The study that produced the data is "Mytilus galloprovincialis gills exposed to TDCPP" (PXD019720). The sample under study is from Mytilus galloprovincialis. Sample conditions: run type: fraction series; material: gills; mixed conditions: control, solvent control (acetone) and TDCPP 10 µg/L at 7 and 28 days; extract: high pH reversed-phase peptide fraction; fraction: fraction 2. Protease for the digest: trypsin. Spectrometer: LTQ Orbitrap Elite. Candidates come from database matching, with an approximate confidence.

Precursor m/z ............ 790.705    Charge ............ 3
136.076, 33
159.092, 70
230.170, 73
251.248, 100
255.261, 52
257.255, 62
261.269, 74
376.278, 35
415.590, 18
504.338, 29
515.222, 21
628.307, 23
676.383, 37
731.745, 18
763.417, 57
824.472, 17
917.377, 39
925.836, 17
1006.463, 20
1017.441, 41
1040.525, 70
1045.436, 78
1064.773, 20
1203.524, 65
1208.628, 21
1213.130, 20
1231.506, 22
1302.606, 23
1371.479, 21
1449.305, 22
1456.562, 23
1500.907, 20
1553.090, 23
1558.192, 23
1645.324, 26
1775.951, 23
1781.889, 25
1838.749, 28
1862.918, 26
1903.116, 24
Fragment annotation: y1 = 376.278, y2 = 504.338, y4 = 676.383, y5 = 763.417, y7 = 1040.525, b4 = 515.222, b5 = 628.307, b7 = 917.377, b8 = 1045.436, b9 = 1231.506, a8 = 1017.441, a9 = 1203.524, immonium Y = 136.076, immonium W = 159.092, tag ion = 230.170
Best match: NREDLC(cam)EQWVNYSGDQK(tmt) (confidence 99%)
Molecular formula: C97[13C]4H153N28[15N]O35S
Theoretical neutral mass: 2369.0909 Da
Matched intensity: 48%
Bond coverage: 10 of 16
From protein: Nesprin-1 (MGAL_10B092269, A0A8B6GHV0)
Position in protein: 1878-1894
Precursor neutral mass: 2369.093 Da
Order taken from the database: N1-D4, C6-E7, N11-Y12, G14-D15